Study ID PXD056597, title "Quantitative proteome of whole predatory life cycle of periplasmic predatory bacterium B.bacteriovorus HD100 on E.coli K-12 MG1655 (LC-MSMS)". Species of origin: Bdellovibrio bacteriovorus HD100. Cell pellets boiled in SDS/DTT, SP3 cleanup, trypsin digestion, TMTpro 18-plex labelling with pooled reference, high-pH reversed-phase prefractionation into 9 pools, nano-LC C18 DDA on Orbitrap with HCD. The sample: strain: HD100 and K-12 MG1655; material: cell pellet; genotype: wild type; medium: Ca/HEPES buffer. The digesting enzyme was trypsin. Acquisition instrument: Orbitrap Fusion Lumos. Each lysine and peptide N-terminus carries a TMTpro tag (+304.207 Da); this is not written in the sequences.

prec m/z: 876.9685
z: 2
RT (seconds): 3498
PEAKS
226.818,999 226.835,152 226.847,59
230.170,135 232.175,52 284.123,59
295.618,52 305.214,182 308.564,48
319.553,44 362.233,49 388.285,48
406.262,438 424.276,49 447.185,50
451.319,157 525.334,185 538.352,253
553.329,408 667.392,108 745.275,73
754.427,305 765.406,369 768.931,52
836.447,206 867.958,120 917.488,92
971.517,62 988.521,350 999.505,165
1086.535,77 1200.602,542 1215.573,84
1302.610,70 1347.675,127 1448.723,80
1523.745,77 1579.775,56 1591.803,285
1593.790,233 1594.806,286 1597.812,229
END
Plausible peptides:
#1 TFPDAYSESK, 99%
Modified residues: only the fixed ones | Chemical formula: C67[13C]14H123N13[15N]4O25 | Precursor error: -0.2 ppm | From protein: Putative dehydrogenase (Bd3161, Q6MIJ5) | Species: Bdellovibrio bacteriovorus | Measured neutral mass: 1751.922 Da
Interpreted peaks: 451.319 -> y1, 538.352 -> y2, 667.392 -> y3, 754.427 -> y4, 917.488 -> y5, 988.521 -> y6, 1200.602 -> y8, 1347.675 -> y9, 406.262 -> b1, 553.329 -> b2, 765.406 -> b4, 836.447 -> b5, 999.505 -> b6, 1086.535 -> b7, 1215.573 -> b8, 1302.610 -> b9, 525.334 -> a2, 971.517 -> a6, 867.958 -> precursor-H2O++, 284.123 -> int. PDA, 447.185 -> int. PDAY, 305.214 -> whole tag